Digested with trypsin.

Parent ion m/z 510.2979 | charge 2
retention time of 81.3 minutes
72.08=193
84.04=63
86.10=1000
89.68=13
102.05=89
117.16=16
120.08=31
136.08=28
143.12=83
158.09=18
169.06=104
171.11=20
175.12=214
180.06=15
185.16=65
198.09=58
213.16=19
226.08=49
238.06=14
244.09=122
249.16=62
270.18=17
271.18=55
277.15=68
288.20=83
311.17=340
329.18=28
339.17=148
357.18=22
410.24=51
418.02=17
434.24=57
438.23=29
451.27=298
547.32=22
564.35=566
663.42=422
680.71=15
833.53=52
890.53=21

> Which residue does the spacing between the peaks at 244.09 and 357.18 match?
Taking the difference yields 113.09, in agreement with leucine or isoleucine (L/I), residue mass 113.08.

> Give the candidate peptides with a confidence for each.
EGGLVIYLR (0.99)

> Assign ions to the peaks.
imm. V 72.08
imm. E-H2O 84.04
imm. L/I 86.10
a1 102.05
imm. Y 136.08
int GL-CO 143.12
y1-NH3 158.09
b2-H2O 169.06
int GL 171.11
y1 175.12
int LV-CO 185.16
int LV 213.16
b3-H2O 226.08
b3 244.09
int IY-CO 249.16
y2-NH3 271.18
int IY 277.15
y2 288.20
a4 329.18
b4-H2O 339.17
b4 357.18
y3-NH3 434.24
b5-H2O 438.23
y3 451.27
y4-NH3 547.32
y4 564.35
y5 663.42
y7 833.53

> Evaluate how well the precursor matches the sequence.
That is an error of +0.1 ppm, since the calculated m/z is 510.2978.

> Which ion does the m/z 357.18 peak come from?
That peak, m/z 357.18, is b4: the first 4 residues (EGGL), charge 1+.

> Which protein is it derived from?
GTP cyclohydrolase-2 (ribA, O08315, Helicobacter pylori), residues 82 to 90.

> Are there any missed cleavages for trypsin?
The peptide contains none.